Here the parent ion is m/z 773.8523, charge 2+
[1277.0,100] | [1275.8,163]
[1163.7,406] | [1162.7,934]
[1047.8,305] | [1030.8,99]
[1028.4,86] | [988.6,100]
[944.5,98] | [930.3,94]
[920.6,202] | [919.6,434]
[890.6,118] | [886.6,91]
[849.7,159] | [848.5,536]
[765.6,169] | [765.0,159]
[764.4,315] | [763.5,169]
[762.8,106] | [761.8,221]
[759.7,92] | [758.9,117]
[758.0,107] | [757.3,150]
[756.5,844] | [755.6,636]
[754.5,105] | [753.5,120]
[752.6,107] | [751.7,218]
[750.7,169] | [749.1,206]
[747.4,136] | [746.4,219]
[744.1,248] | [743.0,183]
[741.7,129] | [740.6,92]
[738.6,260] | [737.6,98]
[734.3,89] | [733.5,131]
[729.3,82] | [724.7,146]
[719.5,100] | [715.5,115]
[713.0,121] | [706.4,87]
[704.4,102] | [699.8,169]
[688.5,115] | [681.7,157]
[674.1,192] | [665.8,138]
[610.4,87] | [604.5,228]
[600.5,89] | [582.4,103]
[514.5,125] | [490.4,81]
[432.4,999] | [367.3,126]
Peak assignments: 490.4 y4+, 604.5 y5+ +N, 733.5 y6+ +E, 848.5 y7+ +D, 919.6 y8+ +A, 1047.8 y9+ +Q, 1162.7 y10+ +D, 1275.8 y11+ +I, 674.1 y12++ +A, 715.5 y6-H2O+, 367.3 b4-H2O+, 610.4 b6-H2O+, 600.5 a6+, 764.4 precursor-H2O++, 849.7 y7+ M+1, 920.6 y8+ M+1, 1163.7 y10+ M+1, 1277.0 y11+ M+1
Best match: EAAIDQADENDLSR
Confidence: 0.99
PTMs: none; Elemental formula: C61H99N19O28; Explained intensity: 36%; Backbone bonds with an ion: 9 of 13; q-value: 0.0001; Protein's organism: Selaginella moellendorffii; Measured neutral mass: 1545.690 Da

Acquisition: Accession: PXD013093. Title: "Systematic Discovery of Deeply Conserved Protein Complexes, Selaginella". Taxon: Selaginella moellendorffii. The sample: run type: fraction series; material: green tissue; extract: native protein extract, size exclusion chromatography; fraction: SEC fraction 26. The protein sample was treated with trypsin for digestion. The instrument was Orbitrap Fusion Lumos. Expect fragment mass errors of up to 0.5 m/z.